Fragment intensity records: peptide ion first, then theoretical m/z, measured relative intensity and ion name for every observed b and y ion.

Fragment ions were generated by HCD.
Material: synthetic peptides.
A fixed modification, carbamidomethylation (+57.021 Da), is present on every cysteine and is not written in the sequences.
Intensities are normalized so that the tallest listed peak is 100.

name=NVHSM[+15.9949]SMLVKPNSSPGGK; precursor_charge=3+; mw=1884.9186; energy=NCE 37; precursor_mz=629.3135
mz | Rel. Int. | annotation
147.1128 | 23 | y1
204.1343 | 33 | y2
261.1557 | 8 | y3
351.1775 | 21 | b3
358.2085 | 85 | y4
372.1878 | 18 | y8++
436.2352 | 11 | y9++
445.2405 | 12 | y5
532.2725 | 16 | y6
585.2449 | 7 | b5
646.3155 | 15 | y7
672.2770 | 17 | b6
743.3682 | 100 | y8
803.3174 | 18 | b7
871.4632 | 20 | y9
916.4016 | 15 | b8
970.5316 | 14 | y10
1015.4700 | 7 | b9
1083.6157 | 6 | y11

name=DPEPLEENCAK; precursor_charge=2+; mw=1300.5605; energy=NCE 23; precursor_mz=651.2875
mz | Rel. Int. | annotation
147.1128 | 3 | y1
213.0870 | 20 | b2
218.1499 | 2 | y2
342.1296 | 69 | b3
378.1806 | 2 | y3
432.2000 | 2 | y7++
439.1823 | 2 | b4
480.7264 | 44 | y8++
492.2235 | 6 | y4
545.2477 | 16 | y9++
552.2664 | 4 | b5
593.7740 | 9 | y10++
621.2661 | 12 | y5
681.3090 | 4 | b6
750.3087 | 12 | y6
810.3516 | 2 | b7
863.3928 | 6 | y7
924.3945 | 1 | b8
960.4455 | 100 | y8
1084.4252 | 1 | b9
1089.4882 | 7 | y9
1155.4623 | 1 | b10

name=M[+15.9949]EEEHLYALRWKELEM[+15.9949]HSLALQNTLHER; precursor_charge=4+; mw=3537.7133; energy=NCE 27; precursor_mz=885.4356
mz | Rel. Int. | annotation
175.1190 | 11 | y1
277.0853 | 6 | b2
304.1616 | 6 | y2
406.1279 | 6 | b3
441.2205 | 12 | y3
505.7725 | 4 | y8++
554.3045 | 6 | y4
641.3491 | 6 | y11++
644.8032 | 4 | b10++
655.3522 | 8 | y5
769.3951 | 16 | y6
782.3611 | 16 | b18+++
801.8903 | 5 | b12++
820.0558 | 7 | b19+++
843.7349 | 21 | b20+++
864.4552 | 17 | y21+++
881.4296 | 100 | b21+++
897.4537 | 23 | y7
918.8096 | 9 | y22+++
987.4749 | 8 | b15++
1002.1907 | 8 | y24+++
1010.5378 | 17 | y8
1033.5073 | 6 | b25+++
1281.6909 | 8 | y11

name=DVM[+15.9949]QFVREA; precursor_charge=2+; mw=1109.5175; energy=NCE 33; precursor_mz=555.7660
mz | Rel. Int. | annotation
215.1026 | 57 | b2
219.0975 | 1 | y2
311.1714 | 1 | y5++
362.1380 | 42 | b3
375.1987 | 92 | y3
375.2007 | 92 | y6++
446.7209 | 3 | b7++
448.7184 | 46 | y7++
474.2671 | 82 | y4
490.1966 | 12 | b4
498.2526 | 3 | y8++
621.3355 | 98 | y5
637.2650 | 9 | b5
736.3334 | 1 | b6
749.3940 | 100 | y6
892.4346 | 3 | b7
896.4294 | 44 | y7

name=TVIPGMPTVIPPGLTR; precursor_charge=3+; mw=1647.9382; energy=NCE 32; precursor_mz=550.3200
mz | Rel. Int. | annotation
175.1190 | 6 | y1
201.1234 | 45 | b2
272.1661 | 13 | y5++
314.2074 | 10 | b3
320.6925 | 67 | y6++
377.2345 | 1 | y7++
411.2602 | 6 | b4
446.2722 | 3 | y4
525.8190 | 4 | y10++
543.3250 | 28 | y5
599.3221 | 11 | b6
640.3777 | 100 | y6
668.3763 | 7 | y13++
696.3749 | 13 | b7
724.9183 | 3 | y14++
753.4617 | 12 | y7
797.4226 | 4 | b8
852.5302 | 5 | y8
896.4910 | 8 | b9
953.5778 | 3 | y9
1009.5751 | 1 | b10
1050.6306 | 11 | y10

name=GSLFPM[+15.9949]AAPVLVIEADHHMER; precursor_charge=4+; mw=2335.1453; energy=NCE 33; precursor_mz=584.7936
mz | Rel. Int. | annotation
175.1190 | 26 | y1
258.1448 | 31 | b3
355.1636 | 20 | y5++
435.2020 | 19 | y3
448.1956 | 29 | y7++
512.7169 | 30 | y8++
515.9329 | 14 | y13+++
569.2589 | 94 | y9++
572.2609 | 25 | y4
618.7932 | 62 | y10++
644.6537 | 97 | y17+++
649.3014 | 19 | b6
675.3351 | 61 | y11++
709.3198 | 37 | y5
724.8694 | 37 | y12++
773.3958 | 100 | y13++
824.3468 | 12 | y6
844.4329 | 27 | y15++
895.3839 | 24 | y7
1024.4265 | 26 | y8
1137.5106 | 33 | y9
1236.5790 | 12 | y10

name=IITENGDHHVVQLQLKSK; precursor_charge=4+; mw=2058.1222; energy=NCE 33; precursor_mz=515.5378
mz | Rel. Int. | annotation
147.1128 | 14 | y1
227.1754 | 55 | b2
234.1448 | 46 | y2
328.2231 | 5 | b3
358.7369 | 4 | y6++
362.2398 | 31 | y3
393.9118 | 3 | y10+++
422.7662 | 4 | y7++
439.5981 | 2 | y11+++
472.3004 | 7 | y8++
475.3239 | 35 | y4
496.9476 | 2 | y13+++
509.2411 | 4 | b9++
521.8346 | 4 | y9++
534.9619 | 7 | y14+++
566.6371 | 6 | b15+++
577.9761 | 5 | y15+++
590.3641 | 17 | y10++
603.3824 | 27 | y5
611.6586 | 31 | y16+++
649.3533 | 5 | y17+++
658.8935 | 40 | y11++
672.3387 | 4 | b12++
716.4665 | 37 | y6
728.8808 | 9 | b13++
744.9177 | 31 | y13++
801.9391 | 100 | y14++
844.5251 | 32 | y7
849.4521 | 5 | b15++
866.4604 | 31 | y15++
916.9843 | 26 | y16++
943.5935 | 36 | y8
1017.4749 | 2 | b9
1042.6619 | 18 | y9
1179.7208 | 10 | y10

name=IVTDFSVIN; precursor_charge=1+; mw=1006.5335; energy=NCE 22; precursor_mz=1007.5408
mz | Rel. Int. | annotation
246.1448 | 3 | y2
314.2074 | 3 | b3
429.2344 | 7 | b4
432.2453 | 6 | y4
576.3028 | 19 | b5
579.3137 | 21 | y5
663.3348 | 52 | b6
694.3406 | 3 | y6
762.4033 | 100 | b7
795.3883 | 12 | y7
875.4873 | 90 | b8

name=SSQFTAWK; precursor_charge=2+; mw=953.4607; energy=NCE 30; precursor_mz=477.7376
mz | Rel. Int. | annotation
147.1128 | 43 | y1
175.0713 | 32 | b2
303.1299 | 7 | b3
333.1921 | 49 | y2
390.7056 | 3 | y6++
404.2292 | 32 | y3
450.1983 | 2 | b4
505.2769 | 49 | y4
652.3453 | 100 | y5
780.4039 | 36 | y6
867.4359 | 9 | y7

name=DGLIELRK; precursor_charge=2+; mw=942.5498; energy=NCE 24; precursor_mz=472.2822
mz | Rel. Int. | annotation
147.1128 | 9 | y1
173.0557 | 7 | b2
286.1397 | 74 | b3
303.2139 | 5 | y2
329.7159 | 25 | y5++
386.2580 | 30 | y6++
399.2238 | 16 | b4
399.2294 | 16 | b7++
414.7687 | 98 | y7++
416.2980 | 25 | y3
545.3406 | 92 | y4
658.4246 | 100 | y5
771.5087 | 4 | y6
797.4516 | 9 | b7

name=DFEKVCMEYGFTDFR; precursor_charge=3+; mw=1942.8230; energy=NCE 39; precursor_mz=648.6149
mz | Rel. Int. | annotation
175.1190 | 42 | y1
263.1026 | 15 | b2
322.1874 | 100 | y2
392.1452 | 6 | b3
437.2143 | 10 | y3
538.2620 | 19 | y4
619.3086 | 10 | b5
685.3304 | 14 | y5
742.3519 | 40 | y6
779.3392 | 8 | b6
905.4152 | 28 | y7
910.3798 | 5 | b7